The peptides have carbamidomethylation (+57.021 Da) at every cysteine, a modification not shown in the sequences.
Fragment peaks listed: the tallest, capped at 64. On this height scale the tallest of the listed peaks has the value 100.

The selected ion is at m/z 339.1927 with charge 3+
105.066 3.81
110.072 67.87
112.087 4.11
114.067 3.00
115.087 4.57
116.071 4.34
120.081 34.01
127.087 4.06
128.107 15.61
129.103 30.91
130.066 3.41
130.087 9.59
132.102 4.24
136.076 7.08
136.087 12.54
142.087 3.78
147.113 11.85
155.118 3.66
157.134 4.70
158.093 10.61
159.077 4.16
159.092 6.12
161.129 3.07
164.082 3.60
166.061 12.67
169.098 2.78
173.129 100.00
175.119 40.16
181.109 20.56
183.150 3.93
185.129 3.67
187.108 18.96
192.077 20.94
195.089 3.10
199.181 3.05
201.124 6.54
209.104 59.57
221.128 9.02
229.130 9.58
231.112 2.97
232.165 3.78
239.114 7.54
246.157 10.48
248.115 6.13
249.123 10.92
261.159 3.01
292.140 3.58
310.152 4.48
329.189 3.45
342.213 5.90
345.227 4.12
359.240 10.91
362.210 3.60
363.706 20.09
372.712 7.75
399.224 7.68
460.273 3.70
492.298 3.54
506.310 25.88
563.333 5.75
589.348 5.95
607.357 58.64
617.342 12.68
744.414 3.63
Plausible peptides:
  SIAHTFLAR [0.99]
Calculated monoisotopic mass: 1014.5611 Da
Precursor error: -4.7 ppm
Share of listed intensity explained: 69%
Protein match: Aspartokinase (NCU04118, Q1K7N1)
Position in protein: 391-399
Neutral mass: 1014.556 Da
Residues whose order the peaks leave open: S1-I2
Explained peaks: 175.119 (y1), 246.157 (y2), 359.240 (y3), 506.310 (y4), 607.357 (y5), 744.414 (y6), 372.712 (y6^2), 201.124 (b2), 158.093 (y1-NH3), 229.130 (y2-NH3), 342.213 (y3-NH3), 589.348 (y5-H2O), 363.706 (y6-H2O^2), 399.224 (y7-H2O^2), 173.129 (a2), 157.134 (internal IA-CO), 181.109 (internal AH-CO), 185.129 (internal IA), 209.104 (internal AH), 221.128 (internal TF-CO), 231.112 (internal TF-H2O), 239.114 (internal HT), 249.123 (internal TF), 261.159 (internal FL), 292.140 (internal AHT-H2O), 310.152 (internal AHT), 362.210 (internal TFL), 110.072 (Imm-H), 112.087 (Imm-R-NH3), 120.081 (Imm-F)

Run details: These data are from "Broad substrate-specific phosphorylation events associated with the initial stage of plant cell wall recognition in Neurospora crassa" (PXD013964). Species sampled: Neurospora crassa. Conditions of this sample: strain: FGSC 2489; genotype: wild type; medium: Vogel's salts, pre-grown on 2% sucrose; treatment: D-galacturonic acid + L-rhamnose; dose: 1 mM each; time: 2 minute. Digestion protease: trypsin. MS used: Q Exactive.